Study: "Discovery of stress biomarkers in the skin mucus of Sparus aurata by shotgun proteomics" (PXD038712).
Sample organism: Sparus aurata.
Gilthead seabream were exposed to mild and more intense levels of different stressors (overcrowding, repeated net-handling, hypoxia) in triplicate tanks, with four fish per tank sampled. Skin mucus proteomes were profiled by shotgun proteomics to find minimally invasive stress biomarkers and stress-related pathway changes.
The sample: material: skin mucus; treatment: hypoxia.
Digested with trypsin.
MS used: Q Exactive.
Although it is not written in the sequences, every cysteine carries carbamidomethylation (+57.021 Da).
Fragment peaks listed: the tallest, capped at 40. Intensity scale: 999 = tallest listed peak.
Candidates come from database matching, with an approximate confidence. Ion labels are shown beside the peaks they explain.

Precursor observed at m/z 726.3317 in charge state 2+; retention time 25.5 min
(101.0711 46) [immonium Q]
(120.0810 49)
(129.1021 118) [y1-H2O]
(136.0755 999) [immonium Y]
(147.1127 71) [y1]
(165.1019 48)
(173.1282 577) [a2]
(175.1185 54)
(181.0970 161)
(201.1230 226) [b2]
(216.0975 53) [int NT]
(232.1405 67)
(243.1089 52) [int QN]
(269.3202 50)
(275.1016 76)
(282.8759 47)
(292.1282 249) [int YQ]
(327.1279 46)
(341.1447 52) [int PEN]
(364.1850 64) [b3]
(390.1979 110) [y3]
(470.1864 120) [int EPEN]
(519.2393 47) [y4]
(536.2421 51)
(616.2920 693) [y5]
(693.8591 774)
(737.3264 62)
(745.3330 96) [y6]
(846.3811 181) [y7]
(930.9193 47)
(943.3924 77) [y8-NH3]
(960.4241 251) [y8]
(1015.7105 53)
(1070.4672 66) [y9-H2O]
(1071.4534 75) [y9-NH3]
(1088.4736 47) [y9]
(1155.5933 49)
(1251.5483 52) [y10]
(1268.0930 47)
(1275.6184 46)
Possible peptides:
1. SLYQNTEPENEK, highly likely, 90%
Precursor error: -6.0 ppm; Intensity explained: 71%; Backbone bonds with an ion: 9 of 11; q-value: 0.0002; Source protein: Rap1 GTPase-GDP dissociation stimulator 1 (RAP1GDS1, A0A671UIR1); Taxon: Sparus aurata; Precursor neutral mass: 1450.649 Da; Residues whose order the peaks leave open: S1-L2, N10-E11